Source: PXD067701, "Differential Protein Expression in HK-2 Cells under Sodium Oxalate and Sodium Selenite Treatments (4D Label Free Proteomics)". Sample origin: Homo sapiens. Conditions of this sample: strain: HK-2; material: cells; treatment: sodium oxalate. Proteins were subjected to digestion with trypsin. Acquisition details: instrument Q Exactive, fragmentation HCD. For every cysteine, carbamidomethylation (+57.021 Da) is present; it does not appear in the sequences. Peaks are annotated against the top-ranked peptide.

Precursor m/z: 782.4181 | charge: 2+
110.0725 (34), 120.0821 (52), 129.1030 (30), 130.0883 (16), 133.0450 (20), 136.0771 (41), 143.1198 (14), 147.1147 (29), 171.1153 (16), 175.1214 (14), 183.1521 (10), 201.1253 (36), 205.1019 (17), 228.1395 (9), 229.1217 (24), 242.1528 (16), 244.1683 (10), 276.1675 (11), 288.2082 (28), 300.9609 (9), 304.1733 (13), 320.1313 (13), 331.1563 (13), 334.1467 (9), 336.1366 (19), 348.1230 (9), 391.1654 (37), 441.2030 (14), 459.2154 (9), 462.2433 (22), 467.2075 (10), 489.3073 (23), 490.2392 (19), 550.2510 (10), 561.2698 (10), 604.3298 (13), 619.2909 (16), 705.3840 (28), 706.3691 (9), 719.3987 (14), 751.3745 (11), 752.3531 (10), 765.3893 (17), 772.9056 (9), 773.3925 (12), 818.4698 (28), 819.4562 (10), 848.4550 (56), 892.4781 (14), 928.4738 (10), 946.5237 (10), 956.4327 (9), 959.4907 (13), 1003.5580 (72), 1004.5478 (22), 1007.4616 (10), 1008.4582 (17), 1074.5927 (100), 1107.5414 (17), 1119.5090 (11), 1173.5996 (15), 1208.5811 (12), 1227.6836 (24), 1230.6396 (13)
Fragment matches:
m/z 147.11: y1 +K
m/z 489.31: y4 +TQI
m/z 604.33: y5 +D
m/z 705.38: y6 +T
m/z 818.47: y7 +L
m/z 946.52: y8 +Q
m/z 1003.56: y9 +G
m/z 1074.59: y10 +A
m/z 334.15: b3 +ADF
m/z 391.17: b4 +G
m/z 490.24: b5 +V
m/z 561.27: b6 +A
m/z 129.10: y1-H2O
m/z 130.09: y1-NH3
m/z 773.39: precursor-H2O 2+
m/z 120.08: imm F
Candidates:
- ADFGVAGQLTDTQIK, confident
Mods: none
Chemical formula: C68H110N18O24
Monoisotopic mass: 1562.7940 Da
Precursor mass error: +17.6 ppm
Explained intensity: 38%
Neutral mass: 1562.822 Da
Cleavage: one end was not made by the enzyme
Stretches of unproven order: A1-F3, T12-I14